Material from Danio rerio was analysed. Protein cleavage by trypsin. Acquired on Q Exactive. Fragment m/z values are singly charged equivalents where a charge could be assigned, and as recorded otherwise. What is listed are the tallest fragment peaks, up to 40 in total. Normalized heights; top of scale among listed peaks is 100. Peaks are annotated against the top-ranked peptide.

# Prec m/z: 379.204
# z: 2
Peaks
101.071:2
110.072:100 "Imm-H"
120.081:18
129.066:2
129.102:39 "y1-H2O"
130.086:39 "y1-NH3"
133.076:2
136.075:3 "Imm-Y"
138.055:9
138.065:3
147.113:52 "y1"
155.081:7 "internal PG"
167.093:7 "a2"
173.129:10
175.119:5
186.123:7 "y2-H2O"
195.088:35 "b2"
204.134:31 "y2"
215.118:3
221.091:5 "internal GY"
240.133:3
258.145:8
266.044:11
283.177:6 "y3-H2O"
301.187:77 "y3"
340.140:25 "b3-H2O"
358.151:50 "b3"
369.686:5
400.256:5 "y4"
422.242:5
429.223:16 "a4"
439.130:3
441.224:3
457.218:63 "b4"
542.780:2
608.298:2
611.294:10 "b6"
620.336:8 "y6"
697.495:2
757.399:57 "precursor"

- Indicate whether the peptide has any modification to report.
  No, none to report.

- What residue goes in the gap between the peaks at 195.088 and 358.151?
  Gap 163.063: tyrosine (Y), residue mass 163.063.

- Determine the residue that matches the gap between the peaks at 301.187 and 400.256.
  A residue mass of 99.068, that of valine (V), matches the observed gap of 99.069.

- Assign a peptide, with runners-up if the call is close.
  #1 HGYVPGK (99%)